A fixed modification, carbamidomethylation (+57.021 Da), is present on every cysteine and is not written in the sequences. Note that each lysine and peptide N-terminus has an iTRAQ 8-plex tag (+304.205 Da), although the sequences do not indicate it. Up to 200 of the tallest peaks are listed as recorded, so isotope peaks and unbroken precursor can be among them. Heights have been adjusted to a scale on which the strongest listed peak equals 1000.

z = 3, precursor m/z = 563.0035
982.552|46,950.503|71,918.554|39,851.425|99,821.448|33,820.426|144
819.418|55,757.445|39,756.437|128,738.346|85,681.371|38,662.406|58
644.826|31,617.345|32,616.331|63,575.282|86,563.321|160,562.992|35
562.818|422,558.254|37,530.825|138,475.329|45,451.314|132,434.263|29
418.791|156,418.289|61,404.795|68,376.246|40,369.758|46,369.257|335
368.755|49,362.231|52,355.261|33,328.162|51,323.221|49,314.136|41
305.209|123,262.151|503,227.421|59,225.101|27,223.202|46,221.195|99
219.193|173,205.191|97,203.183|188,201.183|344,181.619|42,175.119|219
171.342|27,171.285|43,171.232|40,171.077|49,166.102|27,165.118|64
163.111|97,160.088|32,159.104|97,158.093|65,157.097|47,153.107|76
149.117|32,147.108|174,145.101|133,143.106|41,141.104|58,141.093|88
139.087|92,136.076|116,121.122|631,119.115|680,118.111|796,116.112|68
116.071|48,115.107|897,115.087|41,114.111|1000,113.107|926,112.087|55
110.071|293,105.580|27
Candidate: KVIYPTDSR
Assignment confidence: 0.99
Theoretical neutral mass: 1685.9926 Da
Error: -2.3 ppm
Intensity explained: 59%
Order taken from the database: P5-D7
Annotation: 175.119 = y1; 262.151 = y2; 575.282 = y5; 738.346 = y6; 851.425 = y7; 950.503 = y8; 369.257 = b1++; 418.791 = b2++; 475.329 = b3++; 158.093 = y1-NH3; 558.254 = y5-NH3; 314.136 = internal PTD; 112.087 = Imm-R-NH3; 136.076 = Imm-Y; 113.107 = reporter; 114.111 = reporter; 115.107 = reporter; 116.112 = reporter; 118.111 = reporter; 119.115 = reporter; 121.122 = reporter; 369.758 = b1++ 13C

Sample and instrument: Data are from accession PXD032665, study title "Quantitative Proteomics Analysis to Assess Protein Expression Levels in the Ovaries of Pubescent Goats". Derived from Capra hircus. The sample: strain: Anhui white goat; material: ovary; itraq mix: prepubertal and pubertal ovaries. Proteolytic enzyme: trypsin. Instrument used: Q Exactive HF.